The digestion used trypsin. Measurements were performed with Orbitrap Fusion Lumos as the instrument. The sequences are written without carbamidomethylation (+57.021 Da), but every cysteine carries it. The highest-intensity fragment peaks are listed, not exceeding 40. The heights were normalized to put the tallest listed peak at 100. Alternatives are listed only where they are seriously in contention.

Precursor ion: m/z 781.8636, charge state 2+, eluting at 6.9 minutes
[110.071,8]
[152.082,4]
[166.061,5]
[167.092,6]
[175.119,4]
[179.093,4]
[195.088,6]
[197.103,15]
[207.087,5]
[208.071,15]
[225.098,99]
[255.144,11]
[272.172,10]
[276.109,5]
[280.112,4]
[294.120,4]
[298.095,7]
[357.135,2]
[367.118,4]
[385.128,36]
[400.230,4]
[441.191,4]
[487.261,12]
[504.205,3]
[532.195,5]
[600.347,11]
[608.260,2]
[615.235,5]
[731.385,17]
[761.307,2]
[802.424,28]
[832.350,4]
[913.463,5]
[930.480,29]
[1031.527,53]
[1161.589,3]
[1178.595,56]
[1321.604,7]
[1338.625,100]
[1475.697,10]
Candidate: SHCFTQAMLSQPR - 0.99
PTMs: only the fixed ones
Error: -0.2 ppm
Backbone bonds with an ion: 12 of 12
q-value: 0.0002
Order not shown by the fragments: none
Annotated peaks: 110.071 immonium H, 175.119 y_1, 197.103 a_2, 207.087 b_2-H2O, 225.098 b_2, 255.144 y_2-NH3, 272.172 y_2, 298.095 int. HC, 357.135 a_3, 367.118 b_3-H2O, 385.128 b_3, 400.230 y_3, 487.261 y_4, 504.205 a_4, 532.195 b_4, 600.347 y_5, 615.235 b_5-H2O, 731.385 y_6, 761.307 b_6, 802.424 y_7, 913.463 y_8-NH3, 930.480 y_8, 1031.527 y_9, 1178.595 y_10, 1321.604 y_11-NH3, 1338.625 y_11, 1475.697 y_12